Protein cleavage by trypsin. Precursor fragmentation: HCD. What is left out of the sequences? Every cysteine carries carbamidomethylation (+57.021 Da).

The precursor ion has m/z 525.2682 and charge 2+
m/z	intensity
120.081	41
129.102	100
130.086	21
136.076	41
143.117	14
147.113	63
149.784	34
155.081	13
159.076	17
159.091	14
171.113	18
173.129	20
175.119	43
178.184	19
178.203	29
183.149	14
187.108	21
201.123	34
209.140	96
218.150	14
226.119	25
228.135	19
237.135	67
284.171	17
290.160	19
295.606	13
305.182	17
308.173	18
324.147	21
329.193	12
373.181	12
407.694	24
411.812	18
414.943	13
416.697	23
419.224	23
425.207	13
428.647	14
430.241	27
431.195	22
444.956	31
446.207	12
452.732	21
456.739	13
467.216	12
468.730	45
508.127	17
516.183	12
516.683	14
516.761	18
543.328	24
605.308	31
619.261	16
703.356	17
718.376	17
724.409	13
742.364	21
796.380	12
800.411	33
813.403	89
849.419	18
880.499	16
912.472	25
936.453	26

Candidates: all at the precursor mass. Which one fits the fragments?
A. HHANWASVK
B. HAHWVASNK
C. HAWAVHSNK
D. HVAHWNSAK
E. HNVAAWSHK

Selected: D, HVAHWNSAK. Matches among the b and y ions: 3 for A, 4 for B, 3 for C, 13 for D and 4 for E.

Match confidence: 99%
What each peak is: 147.113: y1; 218.150: y2; 305.182: y3; 419.224: y4; 605.308: y5; 742.364: y6; 813.403: y7; 912.472: y8; 456.739: y8++; 237.135: b2; 308.173: b3; 373.181: b6++; 416.697: b7++; 129.102: y1-H2O; 130.086: y1-NH3; 201.123: y2-NH3; 796.380: y7-NH3; 290.160: b3-H2O; 407.694: b7-H2O++; 209.140: a2; 159.091: imm(W)